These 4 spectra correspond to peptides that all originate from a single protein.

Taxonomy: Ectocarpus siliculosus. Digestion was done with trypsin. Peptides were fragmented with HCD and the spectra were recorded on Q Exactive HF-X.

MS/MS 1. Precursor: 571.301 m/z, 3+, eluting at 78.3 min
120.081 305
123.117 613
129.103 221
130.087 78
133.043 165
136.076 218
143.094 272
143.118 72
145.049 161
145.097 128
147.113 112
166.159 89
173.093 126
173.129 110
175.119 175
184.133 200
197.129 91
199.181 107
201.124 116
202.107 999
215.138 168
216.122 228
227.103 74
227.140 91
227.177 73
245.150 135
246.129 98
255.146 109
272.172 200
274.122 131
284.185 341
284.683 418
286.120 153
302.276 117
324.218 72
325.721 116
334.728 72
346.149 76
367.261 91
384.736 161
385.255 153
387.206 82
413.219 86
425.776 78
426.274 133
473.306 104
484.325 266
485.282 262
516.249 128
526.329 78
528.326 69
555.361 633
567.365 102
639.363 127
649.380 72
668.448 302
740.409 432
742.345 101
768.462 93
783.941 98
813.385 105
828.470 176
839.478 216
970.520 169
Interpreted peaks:
175.12 y_1
272.17 y_2
385.26 y_3
484.33 y_4
555.36 y_5
668.45 y_6
334.73 y_6(2+)
828.47 y_7
274.12 b_2
387.21 b_3
516.25 b_4
742.35 b_6
813.39 b_7
255.15 y_2-NH3
246.13 a_2
133.04 C(cam) immonium
Peptide: LC(+57.02)LEPEAAC(+57.02)LAVIPR, near certain

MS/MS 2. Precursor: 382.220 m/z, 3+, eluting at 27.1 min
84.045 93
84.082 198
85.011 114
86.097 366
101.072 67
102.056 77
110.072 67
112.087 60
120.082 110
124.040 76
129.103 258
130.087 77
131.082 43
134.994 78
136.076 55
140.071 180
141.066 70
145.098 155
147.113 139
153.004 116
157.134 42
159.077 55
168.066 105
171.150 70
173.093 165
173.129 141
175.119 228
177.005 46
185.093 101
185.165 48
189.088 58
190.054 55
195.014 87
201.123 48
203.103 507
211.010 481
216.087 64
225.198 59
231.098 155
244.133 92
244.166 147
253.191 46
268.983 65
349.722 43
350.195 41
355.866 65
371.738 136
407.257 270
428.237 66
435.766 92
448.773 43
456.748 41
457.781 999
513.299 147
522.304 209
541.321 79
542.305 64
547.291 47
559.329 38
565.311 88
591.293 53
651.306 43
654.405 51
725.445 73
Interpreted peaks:
175.12 y_1
371.74 y_6(2+)
407.26 y_7(2+)
457.78 y_8(2+)
522.30 y_9(2+)
231.10 b_2
428.24 y_3-NH3
541.32 y_4-NH3
654.41 y_5-NH3
725.45 y_6-NH3
448.77 y_8-H2O(2+)
513.30 y_9-H2O(2+)
203.10 a_2
145.10 internal-TA-CO
173.09 internal-TA
84.05 E-H2O immonium
86.10 L/I immonium
102.06 E immonium
112.09 R-NH3 immonium
Peptide: TETAALINRR, near certain

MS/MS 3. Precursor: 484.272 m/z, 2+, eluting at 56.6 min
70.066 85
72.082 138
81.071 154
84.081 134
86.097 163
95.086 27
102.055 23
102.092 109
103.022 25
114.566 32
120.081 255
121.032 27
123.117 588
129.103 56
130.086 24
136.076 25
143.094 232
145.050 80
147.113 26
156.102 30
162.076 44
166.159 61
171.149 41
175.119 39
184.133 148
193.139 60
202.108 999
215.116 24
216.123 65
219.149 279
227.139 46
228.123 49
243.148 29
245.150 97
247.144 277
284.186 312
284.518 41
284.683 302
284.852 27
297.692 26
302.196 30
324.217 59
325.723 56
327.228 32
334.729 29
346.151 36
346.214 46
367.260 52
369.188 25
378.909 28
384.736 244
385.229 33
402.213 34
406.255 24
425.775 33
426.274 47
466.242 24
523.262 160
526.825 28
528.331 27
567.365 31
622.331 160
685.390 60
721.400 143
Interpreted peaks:
175.12 y_1
466.24 y_4
523.26 y_5
622.33 y_6
721.40 y_7
247.14 b_2
346.21 b_3
219.15 a_2
72.08 V immonium
120.08 F immonium
Peptide: VFVVGGFSR, near certain

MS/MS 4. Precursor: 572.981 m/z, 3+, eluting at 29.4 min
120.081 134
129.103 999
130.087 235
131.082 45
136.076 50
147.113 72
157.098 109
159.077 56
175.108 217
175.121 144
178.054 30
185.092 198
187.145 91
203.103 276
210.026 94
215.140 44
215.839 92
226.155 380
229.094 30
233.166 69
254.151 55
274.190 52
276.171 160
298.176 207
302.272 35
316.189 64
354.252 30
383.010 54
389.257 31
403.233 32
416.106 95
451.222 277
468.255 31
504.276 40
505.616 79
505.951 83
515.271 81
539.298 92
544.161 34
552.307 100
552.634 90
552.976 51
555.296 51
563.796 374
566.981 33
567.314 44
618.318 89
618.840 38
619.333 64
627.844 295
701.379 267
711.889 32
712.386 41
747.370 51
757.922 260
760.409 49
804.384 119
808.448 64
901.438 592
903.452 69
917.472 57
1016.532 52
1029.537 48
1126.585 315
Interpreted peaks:
175.12 y_1
403.23 y_3
504.28 y_4
618.32 y_5
747.37 y_6
804.38 y_7
901.44 y_8
451.22 y_8(2+)
1029.54 y_9
515.27 y_9(2+)
1126.59 y_10
563.80 y_10(2+)
627.84 y_11(2+)
701.38 y_12(2+)
757.92 y_13(2+)
505.62 y_13(3+)
808.45 y_14(2+)
539.30 y_14(3+)
203.10 b_2
316.19 b_3
618.84 y_11-H2O(2+)
619.33 y_11-NH3(2+)
185.09 b_2-H2O
298.18 b_3-H2O
175.11 a_2
566.98 p-H2O(3+)
567.31 p-NH3(3+)
187.15 internal-TL-CO
215.14 internal-TL
226.16 internal-KP
276.17 internal-FK
354.25 internal-KPK
389.26 internal-LFK
120.08 F immonium
505.95 y_13(3+) iso1
Peptide: TTLFKPKPGENTVER, near certain

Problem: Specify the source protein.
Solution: Heat shock protein 70 (Hsp, D7FKB7).

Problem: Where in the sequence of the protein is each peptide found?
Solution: TETAALINRR (144-153), TTLFKPKPGENTVER (193-207), LCLEPEAACLAVIPR (290-304), VFVVGGFSR (487-495).

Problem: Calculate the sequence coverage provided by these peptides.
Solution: 7% of the sequence (49 out of 707 residues).